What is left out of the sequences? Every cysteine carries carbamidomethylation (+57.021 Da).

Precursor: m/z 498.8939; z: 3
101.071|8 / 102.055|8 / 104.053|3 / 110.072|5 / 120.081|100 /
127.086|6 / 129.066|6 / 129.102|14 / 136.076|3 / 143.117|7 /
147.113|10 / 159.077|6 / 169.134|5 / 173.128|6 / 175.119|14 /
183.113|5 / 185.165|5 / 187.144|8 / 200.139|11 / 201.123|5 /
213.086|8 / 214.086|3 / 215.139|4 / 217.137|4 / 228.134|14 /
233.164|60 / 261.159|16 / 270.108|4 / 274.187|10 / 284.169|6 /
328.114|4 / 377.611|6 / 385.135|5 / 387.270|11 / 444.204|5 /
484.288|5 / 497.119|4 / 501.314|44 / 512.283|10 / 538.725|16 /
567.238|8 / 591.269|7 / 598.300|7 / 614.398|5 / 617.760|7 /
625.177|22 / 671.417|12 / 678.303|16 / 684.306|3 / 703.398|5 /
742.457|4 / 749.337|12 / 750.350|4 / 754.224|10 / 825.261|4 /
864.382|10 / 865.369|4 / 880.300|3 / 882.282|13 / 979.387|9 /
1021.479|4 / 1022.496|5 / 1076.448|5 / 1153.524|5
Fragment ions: 120.081 -> immonium F; 233.164 -> a2; 538.725 -> y9^2; 678.303 -> y5; 261.159 -> b2; 129.102 -> y1-H2O; 749.337 -> y6; 147.113 -> y1; 979.387 -> y8; 567.238 -> y10^2; 187.144 -> int. LT-CO; 213.086 -> int. PD; 591.269 -> y4; 617.760 -> y11^2; 284.169 -> y2; 159.077 -> int. TG; 444.204 -> y3; 110.072 -> immonium H; 385.135 -> int. GPDD; 1076.448 -> y9; 328.114 -> int. PDD; 270.108 -> int. GPD; 215.139 -> int. LT
ID: FLTGPDDASFCHK 99%
Modifications: only the fixed ones
Formula: C66H95N17O21S
Mass error: -0.7 ppm
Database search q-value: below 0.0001
Neutral mass: 1493.660 Da
Stretches of unproven order: F1-L2

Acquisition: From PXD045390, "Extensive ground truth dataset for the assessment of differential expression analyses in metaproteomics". Peptides were produced with trypsin as the protease. Instrument: Orbitrap Exploris 480; fragmentation: HCD.